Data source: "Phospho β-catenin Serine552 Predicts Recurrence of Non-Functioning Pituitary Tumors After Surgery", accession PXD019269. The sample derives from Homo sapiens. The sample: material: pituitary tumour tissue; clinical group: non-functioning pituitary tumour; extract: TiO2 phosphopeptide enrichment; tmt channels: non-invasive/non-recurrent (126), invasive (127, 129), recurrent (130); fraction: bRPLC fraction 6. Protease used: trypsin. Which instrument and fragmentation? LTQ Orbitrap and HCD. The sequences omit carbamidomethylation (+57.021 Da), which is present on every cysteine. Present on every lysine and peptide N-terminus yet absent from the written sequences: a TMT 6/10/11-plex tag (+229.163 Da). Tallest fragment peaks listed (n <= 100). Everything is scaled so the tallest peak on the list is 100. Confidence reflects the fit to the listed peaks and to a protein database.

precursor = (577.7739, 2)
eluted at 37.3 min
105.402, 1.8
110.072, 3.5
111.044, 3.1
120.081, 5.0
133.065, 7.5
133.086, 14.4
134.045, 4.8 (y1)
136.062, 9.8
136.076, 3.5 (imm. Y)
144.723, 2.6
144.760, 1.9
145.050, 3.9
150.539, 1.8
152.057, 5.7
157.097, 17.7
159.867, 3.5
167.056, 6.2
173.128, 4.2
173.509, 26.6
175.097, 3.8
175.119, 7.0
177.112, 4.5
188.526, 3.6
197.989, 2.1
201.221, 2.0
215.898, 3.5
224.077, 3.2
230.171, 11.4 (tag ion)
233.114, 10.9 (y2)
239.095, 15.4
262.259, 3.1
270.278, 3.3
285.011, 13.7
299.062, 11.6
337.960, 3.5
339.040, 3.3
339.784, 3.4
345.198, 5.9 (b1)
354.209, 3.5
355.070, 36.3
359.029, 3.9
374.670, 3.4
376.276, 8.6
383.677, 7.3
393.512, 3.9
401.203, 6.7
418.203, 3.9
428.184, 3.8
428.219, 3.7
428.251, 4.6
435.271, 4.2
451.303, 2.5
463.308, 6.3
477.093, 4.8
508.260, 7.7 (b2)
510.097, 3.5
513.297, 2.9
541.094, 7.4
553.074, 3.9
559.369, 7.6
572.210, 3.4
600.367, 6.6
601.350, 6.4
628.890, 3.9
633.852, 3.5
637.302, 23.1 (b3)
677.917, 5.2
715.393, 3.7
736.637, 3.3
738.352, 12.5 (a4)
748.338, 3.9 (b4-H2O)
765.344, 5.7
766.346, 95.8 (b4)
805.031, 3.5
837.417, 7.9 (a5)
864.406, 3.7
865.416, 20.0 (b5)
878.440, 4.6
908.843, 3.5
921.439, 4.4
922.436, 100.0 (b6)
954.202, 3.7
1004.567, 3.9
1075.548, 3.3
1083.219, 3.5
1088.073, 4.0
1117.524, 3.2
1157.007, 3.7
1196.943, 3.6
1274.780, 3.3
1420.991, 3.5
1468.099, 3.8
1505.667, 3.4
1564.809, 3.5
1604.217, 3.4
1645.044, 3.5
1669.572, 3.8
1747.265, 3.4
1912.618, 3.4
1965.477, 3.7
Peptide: DYEEVGVD, confident, 99%
Elemental formula: C47[13C]4H76N9[15N]O20 | Calculated mass: 1153.5342 Da | Intensity explained: 40% | Backbone bonds with an ion: 7 of 7 | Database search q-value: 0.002 | Observed mass: 1153.533 Da